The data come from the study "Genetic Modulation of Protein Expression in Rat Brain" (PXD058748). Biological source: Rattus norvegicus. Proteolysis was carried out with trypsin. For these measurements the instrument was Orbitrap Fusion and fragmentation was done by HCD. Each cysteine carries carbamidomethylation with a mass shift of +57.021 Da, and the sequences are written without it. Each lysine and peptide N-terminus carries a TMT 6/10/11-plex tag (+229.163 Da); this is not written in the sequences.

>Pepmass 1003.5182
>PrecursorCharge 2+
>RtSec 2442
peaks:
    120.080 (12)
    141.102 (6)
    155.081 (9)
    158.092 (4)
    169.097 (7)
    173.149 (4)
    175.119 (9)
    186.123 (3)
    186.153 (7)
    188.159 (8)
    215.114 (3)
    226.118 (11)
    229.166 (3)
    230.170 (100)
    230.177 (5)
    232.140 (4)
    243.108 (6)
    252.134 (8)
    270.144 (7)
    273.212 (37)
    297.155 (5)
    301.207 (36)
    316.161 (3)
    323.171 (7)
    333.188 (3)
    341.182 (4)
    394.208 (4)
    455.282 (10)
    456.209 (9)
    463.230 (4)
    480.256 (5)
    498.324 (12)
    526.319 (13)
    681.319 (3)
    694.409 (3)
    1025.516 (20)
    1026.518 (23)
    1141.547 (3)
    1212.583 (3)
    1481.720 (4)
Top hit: APGAPATADGFQNVFTGR - near certain
Calculated mass: 2005.0220 Da
Precursor error: -0.1 ppm
Matched intensity: 84%
Bonds covered: 9 of 17
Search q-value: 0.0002
Observed mass: 2005.022 Da
What each peak is: 175.119 (y1), 232.140 (y2), 333.188 (y3), 480.256 (y4), 1025.516 (y9), 301.207 (b1), 455.282 (b3), 526.319 (b4), 694.409 (b6), 158.092 (y1-NH3), 215.114 (y2-NH3), 316.161 (y3-NH3), 463.230 (y4-NH3), 273.212 (a1), 498.324 (a4), 226.118 (PGA internal), 252.134 (PAT-H2O internal), 270.144 (PAT internal), 297.155 (GAPA internal), 323.171 (PGAP internal), 341.182 (APAT internal), 394.208 (PGAPA internal), 456.209 (PATAD internal), 120.080 (imm(F)), 230.170 (intact tag), 1026.518 (y9 M+1)